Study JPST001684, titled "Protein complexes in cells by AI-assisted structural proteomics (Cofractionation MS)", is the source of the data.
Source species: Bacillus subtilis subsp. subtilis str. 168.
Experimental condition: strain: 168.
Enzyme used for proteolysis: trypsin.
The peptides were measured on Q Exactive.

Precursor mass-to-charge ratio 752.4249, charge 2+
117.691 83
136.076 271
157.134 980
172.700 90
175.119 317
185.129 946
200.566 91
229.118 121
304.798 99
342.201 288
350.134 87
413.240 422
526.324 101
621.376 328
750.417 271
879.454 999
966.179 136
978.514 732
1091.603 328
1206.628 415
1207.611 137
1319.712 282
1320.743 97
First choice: AILDLVEEGYLIR
ID confidence: 0.99
Alternatives: none
PTMs: none | Mass error: +0.5 ppm | Cleavages seen: 8 of 12 | Taxon: Bacillus subtilis | Observed mass: 1502.835 Da
Fragment annotation: 136.08 [immonium Y]; 157.13 [a2]; 175.12 [y1]; 185.13 [b2]; 229.12 [internal-LD]; 342.20 [internal-ILD]; 350.13 [internal-EGY]; 413.24 [b4]; 526.32 [b5]; 621.38 [y5]; 750.42 [y6]; 879.45 [y7]; 978.51 [y8]; 1091.60 [y9]; 1206.63 [y10]; 1319.71 [y11]